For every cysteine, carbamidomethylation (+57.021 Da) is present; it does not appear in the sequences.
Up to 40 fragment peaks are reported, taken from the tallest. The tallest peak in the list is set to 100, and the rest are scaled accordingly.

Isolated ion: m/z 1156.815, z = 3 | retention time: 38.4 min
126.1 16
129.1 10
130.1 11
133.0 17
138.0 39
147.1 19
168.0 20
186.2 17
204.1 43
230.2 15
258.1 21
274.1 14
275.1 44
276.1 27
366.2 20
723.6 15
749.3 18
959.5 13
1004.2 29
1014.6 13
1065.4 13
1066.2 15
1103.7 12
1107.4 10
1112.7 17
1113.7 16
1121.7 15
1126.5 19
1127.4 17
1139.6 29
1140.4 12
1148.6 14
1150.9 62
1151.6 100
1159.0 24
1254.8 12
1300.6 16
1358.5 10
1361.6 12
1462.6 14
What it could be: {"CNMGYEYSERGDAVCTESGWRPLPSCEEK via the M+1 peak": "very weak, 35%"}
Peaks accounted for:
126.1 16 none
129.1 10 y1-H2O
130.1 11 none
133.0 17 a1
138.0 39 b2^2+
147.1 19 y1
168.0 20 none
186.2 17 none
204.1 43 none
230.2 15 none
258.1 21 b2-NH3 or y2-H2O
274.1 14 none
275.1 44 b2
276.1 27 none
366.2 20 none
723.6 15 y12^2+
749.3 18 y6
959.5 13 y8
1004.2 29 none
1014.6 13 none
1065.4 13 y27^3+
1066.2 15 none
1103.7 12 none
1107.4 10 none
1112.7 17 none
1113.7 16 none
1121.7 15 none
1126.5 19 none
1127.4 17 none
1139.6 29 none
1140.4 12 none
1148.6 14 none
1150.9 62 none
1151.6 100 none
1159.0 24 none
1254.8 12 none
1300.6 16 none
1358.5 10 y11
1361.6 12 none
1462.6 14 b12

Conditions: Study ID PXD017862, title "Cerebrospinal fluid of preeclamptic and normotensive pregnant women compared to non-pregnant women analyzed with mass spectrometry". Biological source: Homo sapiens. Sample conditions: material: cerebrospinal fluid; clinical group: non-pregnant. The digesting enzyme was trypsin. Acquisition details: instrument Orbitrap Fusion Lumos, fragmentation HCD. The fragment scans are low resolution (about ±0.5 m/z).